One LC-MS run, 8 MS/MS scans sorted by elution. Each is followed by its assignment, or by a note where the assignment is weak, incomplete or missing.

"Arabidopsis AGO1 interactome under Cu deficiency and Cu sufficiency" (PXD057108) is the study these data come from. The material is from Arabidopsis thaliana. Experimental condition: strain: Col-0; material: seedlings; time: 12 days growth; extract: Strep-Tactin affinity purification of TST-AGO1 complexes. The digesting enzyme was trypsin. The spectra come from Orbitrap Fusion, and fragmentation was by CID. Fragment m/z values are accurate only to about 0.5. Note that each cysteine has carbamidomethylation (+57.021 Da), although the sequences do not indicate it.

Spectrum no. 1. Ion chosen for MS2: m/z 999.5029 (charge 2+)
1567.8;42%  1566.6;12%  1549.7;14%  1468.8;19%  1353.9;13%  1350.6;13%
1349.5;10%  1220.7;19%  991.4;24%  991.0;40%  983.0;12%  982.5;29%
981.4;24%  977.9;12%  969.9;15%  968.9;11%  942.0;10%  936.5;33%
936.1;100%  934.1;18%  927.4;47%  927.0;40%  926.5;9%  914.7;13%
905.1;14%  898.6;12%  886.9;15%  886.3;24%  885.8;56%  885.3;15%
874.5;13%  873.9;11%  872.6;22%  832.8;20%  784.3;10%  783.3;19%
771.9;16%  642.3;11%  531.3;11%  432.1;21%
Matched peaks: 432.1 (y4) | 531.3 (y5 +V) | 783.3 (y7 +HD) | 1220.7 (y11) | 1349.5 (y12 +E) | 914.7 (y16++) | 1566.6 (b14) | 926.5 (b17++ +PTS) | 1549.7 (b14-NH3) | 784.3 (y7 isotope)
Top candidate: AVITTYEGKHDHDVPTSK - confident, 99%

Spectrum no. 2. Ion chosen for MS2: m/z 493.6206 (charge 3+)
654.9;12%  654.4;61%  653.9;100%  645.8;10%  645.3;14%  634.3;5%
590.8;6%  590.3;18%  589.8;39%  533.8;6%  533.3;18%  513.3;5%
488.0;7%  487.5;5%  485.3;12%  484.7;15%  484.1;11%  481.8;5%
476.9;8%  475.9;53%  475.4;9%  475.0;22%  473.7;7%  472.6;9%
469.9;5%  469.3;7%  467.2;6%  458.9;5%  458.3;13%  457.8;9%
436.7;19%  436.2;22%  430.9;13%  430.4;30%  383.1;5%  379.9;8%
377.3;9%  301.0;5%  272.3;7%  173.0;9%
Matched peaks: 383.1 (y3 +HAR) | 377.3 (y6++ +EIK) | 469.3 (y8++ +LA) | 533.3 (y9++ +Q) | 589.8 (y10++ +L) | 653.9 (y11++ +Q) | 173.0 (b2 +TA) | 301.0 (b3 +Q) | 484.7 (b9++) | 475.9 (b9-H2O++)
Top candidate: TAQLQLAEIKHAR - confident, 99%

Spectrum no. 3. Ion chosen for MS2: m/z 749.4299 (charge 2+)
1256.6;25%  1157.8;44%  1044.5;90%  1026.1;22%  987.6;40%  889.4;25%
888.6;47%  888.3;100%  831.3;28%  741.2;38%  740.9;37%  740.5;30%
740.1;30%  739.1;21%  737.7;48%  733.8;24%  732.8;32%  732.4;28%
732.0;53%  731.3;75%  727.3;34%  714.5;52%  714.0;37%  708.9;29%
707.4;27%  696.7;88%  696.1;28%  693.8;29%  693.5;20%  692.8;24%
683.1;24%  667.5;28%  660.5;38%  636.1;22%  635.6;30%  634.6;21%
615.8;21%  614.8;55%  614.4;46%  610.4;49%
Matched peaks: 660.5 (y6) | 831.3 (y9 +GGG) | 888.3 (y10 +G) | 987.6 (y11 +V) | 1044.5 (y12 +G) | 1157.8 (y13 +I) | 1256.6 (y14 +V) | 610.4 (b6) | 667.5 (b7 +G) | 707.4 (b8-NH3) | 740.9 (prec-H2O++)
Top candidate: IKVIGVGGGGSNAVNR - confident, 99%

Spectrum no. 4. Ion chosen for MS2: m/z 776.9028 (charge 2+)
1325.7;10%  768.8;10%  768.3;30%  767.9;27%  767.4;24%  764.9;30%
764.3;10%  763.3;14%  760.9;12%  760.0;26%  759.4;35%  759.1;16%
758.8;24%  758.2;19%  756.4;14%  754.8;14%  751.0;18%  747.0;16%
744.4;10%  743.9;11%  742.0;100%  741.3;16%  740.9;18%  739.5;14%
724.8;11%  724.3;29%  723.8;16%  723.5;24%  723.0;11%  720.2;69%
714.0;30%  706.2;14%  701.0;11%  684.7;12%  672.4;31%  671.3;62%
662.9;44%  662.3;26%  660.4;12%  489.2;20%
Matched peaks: 660.4 (y6) | 1325.7 (y12) | 767.9 (prec-H2O++)
Top candidate: KVSASYEQSLVDAR - tentative, 60%; or other - tentative, 40%

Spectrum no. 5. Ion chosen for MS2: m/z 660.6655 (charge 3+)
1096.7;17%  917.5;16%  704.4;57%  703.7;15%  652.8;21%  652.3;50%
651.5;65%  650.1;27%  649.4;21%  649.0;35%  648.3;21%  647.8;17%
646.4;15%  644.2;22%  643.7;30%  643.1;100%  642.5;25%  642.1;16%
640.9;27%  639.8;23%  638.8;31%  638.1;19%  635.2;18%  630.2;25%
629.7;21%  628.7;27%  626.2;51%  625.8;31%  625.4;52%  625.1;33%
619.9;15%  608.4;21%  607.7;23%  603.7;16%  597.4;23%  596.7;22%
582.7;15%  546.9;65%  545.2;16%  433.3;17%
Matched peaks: 704.4 (y6) | 625.4 (y11++) | 582.7 (b10++) | 638.8 (b11++ +I) | 703.7 (b12++ +E) | 917.5 (b16++)
Top candidate: VFKLQDSEESIEKPTTE - fairly confident, 90%

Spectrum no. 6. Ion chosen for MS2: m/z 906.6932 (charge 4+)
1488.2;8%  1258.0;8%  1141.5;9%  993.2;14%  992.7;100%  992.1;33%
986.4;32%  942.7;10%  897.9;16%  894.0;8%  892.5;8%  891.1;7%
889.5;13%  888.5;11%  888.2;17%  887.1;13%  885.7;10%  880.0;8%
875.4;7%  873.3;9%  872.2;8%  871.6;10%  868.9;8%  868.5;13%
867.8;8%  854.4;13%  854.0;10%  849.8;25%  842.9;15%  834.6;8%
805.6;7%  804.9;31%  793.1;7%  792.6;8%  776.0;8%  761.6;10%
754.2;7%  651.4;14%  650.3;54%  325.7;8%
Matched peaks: 650.3 (y6) | 325.7 (y6++) | 986.4 (y18++) | 1488.2 (b27++) | 992.1 (b27+++) | 651.4 (y6 isotope)
Top candidate: RGPQTVHDASNQSFQQYGNQYTPAGQLPPPPSR - tentative, 60%; or other - tentative, 40%

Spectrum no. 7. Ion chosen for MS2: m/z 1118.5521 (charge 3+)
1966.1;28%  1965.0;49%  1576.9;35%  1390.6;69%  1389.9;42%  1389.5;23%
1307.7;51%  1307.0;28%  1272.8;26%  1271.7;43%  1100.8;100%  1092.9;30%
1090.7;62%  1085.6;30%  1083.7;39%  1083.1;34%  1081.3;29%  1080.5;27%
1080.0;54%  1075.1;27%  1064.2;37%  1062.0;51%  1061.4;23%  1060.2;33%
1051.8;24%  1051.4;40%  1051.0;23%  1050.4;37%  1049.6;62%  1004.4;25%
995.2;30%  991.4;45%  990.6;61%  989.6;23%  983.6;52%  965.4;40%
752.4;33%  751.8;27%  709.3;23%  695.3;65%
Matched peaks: 990.6 (y9) | 1389.9 (y13) | 695.3 (y13++) | 751.8 (y14++ +I) | 1049.6 (y20++) | 1271.7 (y24++) | 1307.0 (y25++ +A) | 1965.0 (b19) | 1075.1 (b21++ +PS) | 991.4 (y9 isotope) | 1966.1 (b19 isotope)
Top candidate: AESLQLVANQTTPKPGSEIPSSQPLDSNSDSR - fairly confident, 90%

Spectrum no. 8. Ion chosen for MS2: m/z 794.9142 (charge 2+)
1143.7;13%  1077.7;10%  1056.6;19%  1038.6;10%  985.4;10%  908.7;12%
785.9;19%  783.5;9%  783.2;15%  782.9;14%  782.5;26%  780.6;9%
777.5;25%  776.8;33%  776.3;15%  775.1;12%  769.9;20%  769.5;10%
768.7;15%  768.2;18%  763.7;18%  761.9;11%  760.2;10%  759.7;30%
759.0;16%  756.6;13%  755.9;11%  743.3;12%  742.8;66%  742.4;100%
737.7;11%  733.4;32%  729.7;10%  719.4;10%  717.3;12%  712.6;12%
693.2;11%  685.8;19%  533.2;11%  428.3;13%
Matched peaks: 533.2 (y5) | 717.3 (y7 +LA) | 985.4 (b11) | 1056.6 (b12 +A) | 1143.7 (b13 +S) | 428.3 (y4-H2O) | 1038.6 (b12-H2O) | 785.9 (prec-H2O++)
Top candidate: SVAAGGATEQLASLNLS - fairly confident, 90%